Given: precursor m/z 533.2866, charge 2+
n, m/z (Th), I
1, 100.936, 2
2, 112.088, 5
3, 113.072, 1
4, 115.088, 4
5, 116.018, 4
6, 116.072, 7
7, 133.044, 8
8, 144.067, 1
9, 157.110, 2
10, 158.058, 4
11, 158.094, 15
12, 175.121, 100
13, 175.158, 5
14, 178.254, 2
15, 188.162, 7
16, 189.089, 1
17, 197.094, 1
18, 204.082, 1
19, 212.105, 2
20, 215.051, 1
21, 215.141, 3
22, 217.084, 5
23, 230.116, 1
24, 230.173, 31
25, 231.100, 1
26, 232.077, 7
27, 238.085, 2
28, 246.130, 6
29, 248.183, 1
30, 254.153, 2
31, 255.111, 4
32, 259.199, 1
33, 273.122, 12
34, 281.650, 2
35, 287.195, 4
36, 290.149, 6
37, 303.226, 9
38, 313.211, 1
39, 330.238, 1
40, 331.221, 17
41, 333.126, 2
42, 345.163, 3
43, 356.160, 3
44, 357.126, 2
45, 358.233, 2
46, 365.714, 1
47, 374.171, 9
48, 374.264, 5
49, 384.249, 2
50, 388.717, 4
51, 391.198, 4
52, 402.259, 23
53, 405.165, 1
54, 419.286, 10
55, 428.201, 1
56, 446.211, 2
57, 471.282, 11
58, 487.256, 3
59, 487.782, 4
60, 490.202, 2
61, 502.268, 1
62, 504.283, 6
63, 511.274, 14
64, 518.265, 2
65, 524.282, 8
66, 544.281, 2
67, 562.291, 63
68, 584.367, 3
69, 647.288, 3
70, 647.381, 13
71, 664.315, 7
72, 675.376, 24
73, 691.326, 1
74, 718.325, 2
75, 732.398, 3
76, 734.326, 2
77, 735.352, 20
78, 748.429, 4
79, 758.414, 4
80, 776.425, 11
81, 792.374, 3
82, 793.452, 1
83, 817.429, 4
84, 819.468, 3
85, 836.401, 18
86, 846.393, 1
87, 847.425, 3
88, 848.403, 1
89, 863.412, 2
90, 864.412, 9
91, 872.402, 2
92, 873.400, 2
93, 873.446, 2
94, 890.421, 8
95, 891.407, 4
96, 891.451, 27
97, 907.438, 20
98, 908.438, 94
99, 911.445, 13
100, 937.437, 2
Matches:
1. [TMT6plex]-TAC[Carbamidomethyl]LTDR: 0.99
Modified residues: a TMT 6/10/11-plex tag on the N-terminus and carbamidomethylation on C3
Elemental formula: C40[13C]4H77N12[15N]O15S
Intensity explained: 59%
Backbone bonds with an ion: 6 of 6
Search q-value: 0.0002
Neutral mass: 1064.559 Da
Stretches of unproven order: none
Assigned peaks:
mz,ion
112.09,imm. R-NH3
133.04,imm. C(cam)
157.11,y1-H2O
158.09,y1-NH3
175.12,y1
189.09,internal TD-CO
204.08,internal AC[Carbamidomethyl]-CO
215.14,internal LT
217.08,internal TD
230.17,whole tag
232.08,internal AC[Carbamidomethyl]
273.12,y2-NH3
290.15,y2
303.23,a1
331.22,b1
345.16,internal AC[Carbamidomethyl]L
374.17,y3-NH3
374.26,a2
384.25,b2-H2O
391.20,y3
402.26,b2
446.21,internal AC[Carbamidomethyl]LT
487.26,y4-NH3
490.20,internal C[Carbamidomethyl]LTD
504.28,y4
524.28,precursor-H2O 2+
544.28,b3-H2O
562.29,b3
647.29,y5-NH3
647.38,a4
664.32,y5
675.38,b4
718.33,y6-NH3
735.35,y6
748.43,a5
758.41,b5-H2O
776.43,b5
873.45,b6-H2O
891.45,b6

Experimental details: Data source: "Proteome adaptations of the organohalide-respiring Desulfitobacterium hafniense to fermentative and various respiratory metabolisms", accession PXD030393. Material from Desulfitobacterium hafniense DCB-2 was analysed. Conditions of this sample: strain: DCB-2; material: cells; extract: OFF-Gel peptide fraction; fraction: 07. Cleaved with trypsin. Instrument: Orbitrap Fusion Lumos; fragmentation: HCD.